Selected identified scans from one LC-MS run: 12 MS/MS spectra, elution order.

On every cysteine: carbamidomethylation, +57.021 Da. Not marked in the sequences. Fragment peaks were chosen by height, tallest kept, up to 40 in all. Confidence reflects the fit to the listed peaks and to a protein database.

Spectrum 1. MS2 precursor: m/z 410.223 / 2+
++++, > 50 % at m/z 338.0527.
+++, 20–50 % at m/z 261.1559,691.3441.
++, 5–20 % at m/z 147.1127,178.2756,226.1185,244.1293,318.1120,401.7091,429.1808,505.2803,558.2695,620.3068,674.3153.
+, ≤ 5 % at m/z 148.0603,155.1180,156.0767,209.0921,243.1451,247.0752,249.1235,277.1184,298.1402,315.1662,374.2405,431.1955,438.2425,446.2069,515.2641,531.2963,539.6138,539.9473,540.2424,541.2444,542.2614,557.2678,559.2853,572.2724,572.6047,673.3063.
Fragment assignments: 147.1127 y1, 261.1559 y2, 374.2405 y3, 505.2803 y4, 620.3068 y5, 691.3441 y6, 315.1662 b3, 446.2069 b4, 559.2853 b5, 243.1451 y2-H2O, 244.1293 y2-NH3, 674.3153 y6-NH3, 298.1402 b3-NH3, 429.1808 b4-NH3, 542.2614 b5-NH3, 531.2963 a5, 401.7091 precursor-NH3++, 318.1120 internal ADM, 431.1955 internal ADMI
Top hit: KADMINK
Conf.: confident
Other candidates: none found
Formula: C34H62N10O11S
Bonds covered: 6 of 6
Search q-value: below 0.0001
Precursor neutral mass: 818.431 Da
Residues whose order the peaks leave open: none

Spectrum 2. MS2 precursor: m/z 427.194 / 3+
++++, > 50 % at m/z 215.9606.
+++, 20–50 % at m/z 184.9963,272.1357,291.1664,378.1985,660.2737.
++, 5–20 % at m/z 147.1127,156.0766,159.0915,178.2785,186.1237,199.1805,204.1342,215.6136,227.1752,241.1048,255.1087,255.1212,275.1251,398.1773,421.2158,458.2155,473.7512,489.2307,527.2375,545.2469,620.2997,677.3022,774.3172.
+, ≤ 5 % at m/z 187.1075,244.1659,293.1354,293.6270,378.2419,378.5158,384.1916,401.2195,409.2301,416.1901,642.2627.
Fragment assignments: 147.1127 y1, 204.1342 y2, 291.1664 y3, 378.1985 y4, 620.2997 y6, 272.1357 b2, 458.2155 b3, 545.2469 b4, 660.2737 b5, 774.3172 b6, 186.1237 y2-H2O, 187.1075 y2-NH3, 489.2307 y5-NH3, 255.1087 b2-NH3, 527.2375 b4-H2O, 642.2627 b5-H2O, 159.0915 imm W
Top hit: DRWSDNQSSGK
Conf.: confident
Other candidates: none found
Formula: C51H78N18O21
Bonds covered: 9 of 10
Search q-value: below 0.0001
Source protein: Ribonuclease 3 (DROSHA, Q9NRR4)
Position in protein: 370-380
Precursor neutral mass: 1278.560 Da
Residues whose order the peaks leave open: D1-R2

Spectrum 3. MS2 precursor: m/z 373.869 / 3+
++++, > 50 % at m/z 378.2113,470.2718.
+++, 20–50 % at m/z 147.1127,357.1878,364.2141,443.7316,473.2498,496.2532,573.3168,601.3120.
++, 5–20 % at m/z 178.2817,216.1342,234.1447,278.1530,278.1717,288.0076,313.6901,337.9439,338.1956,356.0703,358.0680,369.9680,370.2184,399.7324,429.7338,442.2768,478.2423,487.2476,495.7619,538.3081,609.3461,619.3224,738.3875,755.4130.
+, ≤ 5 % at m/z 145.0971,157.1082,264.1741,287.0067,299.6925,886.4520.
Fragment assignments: 147.1127 y1, 234.1447 y2, 157.1082 b2++, 278.1717 b4++, 313.6901 b5++, 755.4130 b6, 378.2113 b6++, 886.4520 b7, 443.7316 b7++, 487.2476 b8++, 216.1342 y2-H2O, 538.3081 b4-NH3, 609.3461 b5-NH3, 738.3875 b6-NH3, 478.2423 b8-H2O++, 470.2718 internal RLEA
Top hit: RRLEAEMSK
Conf.: confident
Other candidates: none found
Formula: C45H82N16O15S
Bonds covered: 6 of 8
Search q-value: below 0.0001
Source protein: Kinesin-like protein KIF7 (KIF7, Q2M1P5)
Position in protein: 850-858
Precursor neutral mass: 1118.585 Da
Residues whose order the peaks leave open: L3-E4

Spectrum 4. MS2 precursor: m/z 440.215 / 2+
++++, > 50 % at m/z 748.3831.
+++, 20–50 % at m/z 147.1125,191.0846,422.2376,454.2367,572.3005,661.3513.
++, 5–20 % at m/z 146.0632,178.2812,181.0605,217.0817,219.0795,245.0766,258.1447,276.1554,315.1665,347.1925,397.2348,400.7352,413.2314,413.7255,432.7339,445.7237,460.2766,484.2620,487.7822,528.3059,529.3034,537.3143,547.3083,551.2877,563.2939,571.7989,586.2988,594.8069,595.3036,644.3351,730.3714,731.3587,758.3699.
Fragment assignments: 147.1125 y1, 276.1554 y2, 347.1925 y3, 460.2766 y4, 547.3083 y5, 661.3513 y6, 748.3831 y7, 219.0795 b2, 258.1447 y2-H2O, 529.3034 y5-H2O, 730.3714 y7-H2O, 731.3587 y7-NH3, 191.0846 a2, 315.1665 internal NSL
Top hit: MSNSLAEK
Conf.: confident
Other candidates: none found
Formula: C35H62N10O14S
Bonds covered: 7 of 7
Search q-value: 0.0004
Precursor neutral mass: 878.415 Da
Residues whose order the peaks leave open: none

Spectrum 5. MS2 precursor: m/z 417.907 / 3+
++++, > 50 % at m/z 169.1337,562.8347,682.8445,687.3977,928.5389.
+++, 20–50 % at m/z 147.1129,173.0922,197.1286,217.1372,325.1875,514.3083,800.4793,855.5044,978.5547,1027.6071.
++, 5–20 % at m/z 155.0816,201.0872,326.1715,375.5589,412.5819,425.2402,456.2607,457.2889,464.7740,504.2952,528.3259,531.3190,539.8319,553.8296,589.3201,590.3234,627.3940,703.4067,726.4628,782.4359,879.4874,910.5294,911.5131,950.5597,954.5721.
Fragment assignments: 147.1129 y1, 457.2889 y4, 528.3259 y5, 627.3940 y6, 726.4628 y7, 855.5044 y8, 954.5721 y9, 201.0872 b2, 173.0922 a2
Top hit: AEPVEVVAPRGK
Conf.: confident
Other candidates: none found
Formula: C55H94N16O17
Bonds covered: 8 of 11
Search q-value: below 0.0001
Source protein: Poly [ADP-ribose] polymerase 1 (PARP1, P09874)
Position in protein: 487-498
Precursor neutral mass: 1250.699 Da
Residues whose order the peaks leave open: A1-E2, P9-G11
Probable co-eluting peptide: KPVQLPRGMVK, 3+, precursor 418.26. Ions: 687.3977 y6, 800.4793 y7, 928.5389 y8, 1027.6071 y9

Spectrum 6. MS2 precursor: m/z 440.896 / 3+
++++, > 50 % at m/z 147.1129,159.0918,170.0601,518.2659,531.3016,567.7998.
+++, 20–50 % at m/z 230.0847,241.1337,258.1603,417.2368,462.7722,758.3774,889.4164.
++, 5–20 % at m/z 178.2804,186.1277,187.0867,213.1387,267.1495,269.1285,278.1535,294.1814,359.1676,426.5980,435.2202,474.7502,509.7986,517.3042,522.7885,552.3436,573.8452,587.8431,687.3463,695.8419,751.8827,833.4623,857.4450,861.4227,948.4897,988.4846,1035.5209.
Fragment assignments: 147.1129 y1, 278.1535 y2, 833.4623 y8, 417.2368 y8++, 948.4897 y9, 474.7502 y9++, 1035.5209 y10, 518.2659 y10++, 567.7998 y11++, 258.1603 a2, 435.2202 precursor-NH3+++, 159.0918 imm W
Top hit: WVSDSARVAAMK
Conf.: confident
Other candidates: none found
Formula: C57H93N17O17S
Bonds covered: 6 of 11
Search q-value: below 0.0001
Source protein: Dual E2 ubiquitin-conjugating enzyme/E3 ubiquitin-protein ligase BIRC6 (BIRC6, Q9NR09)
Position in protein: 3456-3467
Precursor neutral mass: 1319.666 Da
Residues whose order the peaks leave open: S5-A10

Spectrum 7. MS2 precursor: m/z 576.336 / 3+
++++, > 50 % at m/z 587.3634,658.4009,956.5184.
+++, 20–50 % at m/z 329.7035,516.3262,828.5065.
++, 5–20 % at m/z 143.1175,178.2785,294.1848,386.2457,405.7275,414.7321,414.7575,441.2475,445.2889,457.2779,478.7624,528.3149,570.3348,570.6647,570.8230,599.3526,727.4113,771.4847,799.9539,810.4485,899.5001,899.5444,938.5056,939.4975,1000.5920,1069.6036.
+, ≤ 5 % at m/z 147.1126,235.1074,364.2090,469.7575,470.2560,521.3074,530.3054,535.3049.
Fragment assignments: 147.1126 y1, 445.2889 y4, 516.3262 y5, 587.3634 y6, 294.1848 y6++, 658.4009 y7, 329.7035 y7++, 771.4847 y8, 386.2457 y8++, 828.5065 y9, 414.7575 y9++, 899.5444 y10, 1000.5920 y11, 799.9539 y18++, 457.2779 b5, 528.3149 b6, 599.3526 b7, 727.4113 b8, 364.2090 b8++, 414.7321 b9++, 899.5001 b10, 956.5184 b11, 478.7624 b11++, 1069.6036 b12, 535.3049 b12++, 570.8230 b13++, 810.4485 b9-H2O, 405.7275 b9-H2O++, 441.2475 b10-H2O++, 938.5056 b11-H2O, 939.4975 b11-NH3, 469.7575 b11-H2O++, 570.3348 precursor-H2O+++, 570.6647 precursor-NH3+++, 470.2560 b11-H2O++ isotope
Top hit: KGTGIAAQTAGIAAAARAK
Conf.: confident
Other candidates: none found
Formula: C73H131N25O23
Bonds covered: 13 of 18
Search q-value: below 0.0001
Source protein: Small ribosomal subunit protein uS11m (MRPS11, P82912)
Position in protein: 122-140
Precursor neutral mass: 1725.986 Da
Residues whose order the peaks leave open: G2-I5, A16-A18

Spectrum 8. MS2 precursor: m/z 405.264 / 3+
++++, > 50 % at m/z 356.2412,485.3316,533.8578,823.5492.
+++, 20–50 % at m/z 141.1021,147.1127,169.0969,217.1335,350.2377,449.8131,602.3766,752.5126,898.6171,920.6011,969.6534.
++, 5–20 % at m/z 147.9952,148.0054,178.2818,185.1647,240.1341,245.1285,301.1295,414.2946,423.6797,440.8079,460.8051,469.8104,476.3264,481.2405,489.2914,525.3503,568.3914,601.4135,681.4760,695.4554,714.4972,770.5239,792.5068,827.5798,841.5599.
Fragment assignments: 147.1127 y1, 601.4135 y5, 714.4972 y6, 827.5798 y7, 414.2946 y7++, 898.6171 y8, 449.8131 y8++, 969.6534 y9, 485.3316 y9++, 533.8578 y10++, 356.2412 y10+++, 245.1285 b2, 217.1335 a2, 141.1021 internal PA-CO, 169.0969 internal PA, 240.1341 internal PAA
Top hit: FPAAILRGLKK
Conf.: confident
Other candidates: none found
Formula: C58H100N16O12
Bonds covered: 7 of 10
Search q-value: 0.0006
Precursor neutral mass: 1212.770 Da
Residues whose order the peaks leave open: R7-K10

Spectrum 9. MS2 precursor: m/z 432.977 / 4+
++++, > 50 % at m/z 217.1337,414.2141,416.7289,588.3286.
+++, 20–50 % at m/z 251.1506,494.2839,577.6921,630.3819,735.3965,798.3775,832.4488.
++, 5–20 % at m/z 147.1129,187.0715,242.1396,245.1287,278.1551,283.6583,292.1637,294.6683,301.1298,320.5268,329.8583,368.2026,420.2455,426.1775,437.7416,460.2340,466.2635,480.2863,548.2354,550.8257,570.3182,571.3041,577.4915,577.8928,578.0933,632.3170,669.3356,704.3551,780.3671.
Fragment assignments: 147.1129 y1, 278.1551 y2, 588.3286 y5, 294.6683 y5++, 735.3965 y6, 368.2026 y6++, 832.4488 y7, 416.7289 y7++, 466.2635 y8++, 251.1506 b2, 414.2141 b3, 669.3356 b6, 798.3775 b7, 571.3041 y5-NH3, 780.3671 b7-H2O, 187.0715 internal GE, 217.1337 internal PF-CO, 245.1287 internal PF, 301.1298 internal HY
Top hit: LHYPTGEVPFPRGMK
Conf.: confident
Other candidates: none found
Formula: C80H121N21O20S
Bonds covered: 9 of 14
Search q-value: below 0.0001
Source protein: DENN domain-containing protein 4C (DENND4C, Q5VZ89)
Position in protein: 1445-1459
Precursor neutral mass: 1727.879 Da
Residues whose order the peaks leave open: L1-H2, P4-G6, P11-G13

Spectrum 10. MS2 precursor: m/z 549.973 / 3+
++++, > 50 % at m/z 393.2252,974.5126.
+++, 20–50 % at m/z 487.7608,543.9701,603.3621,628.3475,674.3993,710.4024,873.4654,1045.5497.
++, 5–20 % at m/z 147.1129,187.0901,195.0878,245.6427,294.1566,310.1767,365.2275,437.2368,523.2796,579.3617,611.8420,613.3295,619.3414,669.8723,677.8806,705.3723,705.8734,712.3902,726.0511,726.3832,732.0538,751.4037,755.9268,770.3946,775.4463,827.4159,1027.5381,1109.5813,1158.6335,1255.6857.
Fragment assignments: 147.1129 y1, 310.1767 y2, 579.3617 y4, 710.4024 y5, 873.4654 y6, 437.2368 y6++, 974.5126 y7, 487.7608 y7++, 1045.5497 y8, 523.2796 y8++, 1158.6335 y9, 1255.6857 y10, 628.3475 y10++, 677.8806 y11++, 755.9268 y13++, 195.0878 b2, 294.1566 b3, 393.2252 b4, 245.6427 b5++, 603.3621 b6, 674.3993 b7, 775.4463 b8, 613.3295 b11++, 669.8723 b12++, 751.4037 b13++, 1027.5381 y8-H2O, 619.3414 y10-H2O++, 365.2275 a4, 543.9701 precursor-H2O+++
Top hit: HGVVPLATYMRIYK
Conf.: confident
Other candidates: none found
Formula: C77H122N20O18S
Bonds covered: 13 of 13
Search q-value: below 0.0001
Precursor neutral mass: 1646.897 Da
Residues whose order the peaks leave open: none

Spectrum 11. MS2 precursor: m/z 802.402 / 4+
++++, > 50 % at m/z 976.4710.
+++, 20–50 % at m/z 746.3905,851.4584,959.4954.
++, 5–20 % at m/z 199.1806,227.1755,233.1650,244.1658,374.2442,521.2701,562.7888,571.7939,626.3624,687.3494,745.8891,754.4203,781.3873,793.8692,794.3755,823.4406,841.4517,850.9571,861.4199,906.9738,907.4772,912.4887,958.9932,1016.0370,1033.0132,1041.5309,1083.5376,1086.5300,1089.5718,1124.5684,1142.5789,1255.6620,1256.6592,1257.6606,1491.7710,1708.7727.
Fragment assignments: 244.1658 y2, 687.3494 y6, 861.4199 y8, 976.4710 y18++, 1033.0132 y19++, 1083.5376 y20++, 626.3624 b6, 754.4203 b8, 841.4517 b9, 912.4887 b10, 1041.5309 b11, 521.2701 b11++, 1142.5789 b12, 571.7939 b12++, 1255.6620 b13, 823.4406 b9-H2O, 1124.5684 b12-H2O, 562.7888 b12-H2O++
Top hit: DIRGLAAGSAETLPANFRVTSSMSSPSMQPK
Conf.: probable
Other candidates: none found
Formula: C135H224N40O46S2
Bonds covered: 10 of 30
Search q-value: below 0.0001
Source protein: Liprin-alpha-1 (PPFIA1, Q13136)
Position in protein: 1148-1178
Precursor neutral mass: 3205.579 Da
Residues whose order the peaks leave open: D1-A6, A7-G8, P14-M23, P26-Q29, P30-K31

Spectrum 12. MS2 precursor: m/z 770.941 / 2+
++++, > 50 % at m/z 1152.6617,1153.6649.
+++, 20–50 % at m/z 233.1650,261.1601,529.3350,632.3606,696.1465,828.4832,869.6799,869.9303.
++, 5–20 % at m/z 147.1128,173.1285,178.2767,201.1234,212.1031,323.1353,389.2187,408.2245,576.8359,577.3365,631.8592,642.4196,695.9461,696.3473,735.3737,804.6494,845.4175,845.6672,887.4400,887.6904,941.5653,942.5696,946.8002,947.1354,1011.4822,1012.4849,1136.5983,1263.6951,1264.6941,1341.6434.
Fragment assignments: 147.1128 y1, 529.3350 y5, 642.4196 y6, 828.4832 y8, 941.5653 y9, 1152.6617 y11, 576.8359 y11++, 261.1601 b2, 389.2187 b3, 631.8592 y12-H2O++, 233.1650 a2, 212.1031 internal PN, 577.3365 y11++ isotope, 1153.6649 y11 isotope
Top hit: FIQPNIGELPTALK
Conf.: confident
Other candidates: none found
Formula: C72H117N17O20
Bonds covered: 7 of 13
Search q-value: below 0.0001
Precursor neutral mass: 1539.867 Da
Residues whose order the peaks leave open: F1-I2, P4-N5, G7-E8, P10-L13

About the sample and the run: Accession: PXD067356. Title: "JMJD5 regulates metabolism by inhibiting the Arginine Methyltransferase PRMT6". The study's record names Homo sapiens and Mus musculus. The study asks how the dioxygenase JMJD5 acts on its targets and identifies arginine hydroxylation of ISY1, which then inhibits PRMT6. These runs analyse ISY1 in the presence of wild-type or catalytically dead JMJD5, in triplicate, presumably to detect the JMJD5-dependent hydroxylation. Sample conditions: genotype: JMJD5 catalytically dead mutant. Proteins were subjected to digestion with trypsin. Recorded with HCD fragmentation (instrument: Orbitrap Fusion Lumos).